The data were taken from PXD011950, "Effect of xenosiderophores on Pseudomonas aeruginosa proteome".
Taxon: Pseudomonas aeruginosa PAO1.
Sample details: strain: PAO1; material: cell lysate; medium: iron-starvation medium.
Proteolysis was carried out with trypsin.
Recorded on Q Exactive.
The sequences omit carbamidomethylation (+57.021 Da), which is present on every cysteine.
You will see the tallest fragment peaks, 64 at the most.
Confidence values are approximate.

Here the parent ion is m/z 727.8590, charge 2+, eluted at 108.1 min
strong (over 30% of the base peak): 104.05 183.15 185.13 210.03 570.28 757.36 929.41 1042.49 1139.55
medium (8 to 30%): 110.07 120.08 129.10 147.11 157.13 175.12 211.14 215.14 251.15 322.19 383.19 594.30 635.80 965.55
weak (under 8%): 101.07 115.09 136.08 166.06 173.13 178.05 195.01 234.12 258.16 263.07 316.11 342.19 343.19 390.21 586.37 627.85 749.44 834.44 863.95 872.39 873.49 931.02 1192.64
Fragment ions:
| m/z | ion |
|---|---|
| 175.12 | y(1) |
| 390.21 | y(3) |
| 594.30 | y(5) |
| 757.36 | y(6) |
| 872.39 | y(7) |
| 929.41 | y(8) |
| 1042.49 | y(9) |
| 1139.55 | y(10) |
| 570.28 | y(10)++ |
| 635.80 | y(11)++ |
| 185.13 | b(2) |
| 157.13 | a(2) |
| 183.15 | int PL-CO |
| 211.14 | int PL |
| 342.19 | int LMP |
| 383.19 | int PLGD |
| 101.07 | immonium Q |
| 104.05 | immonium M |
| 120.08 | immonium F |
| 136.08 | immonium Y |
ID: ALMPLGDYGFSQR
ID confidence: 0.99
Mods: none
Molecular formula: C65H99N17O19S
Calculated monoisotopic mass: 1453.7024 Da
Error: +0.7 ppm
Matched intensity: 69%
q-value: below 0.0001
Protein match: PhnB-like domain-containing protein (PA1358, Q9I3Y6)
Protein's organism: Pseudomonas aeruginosa
Residues whose order the peaks leave open: A1-L2, G9-F10, S11-Q12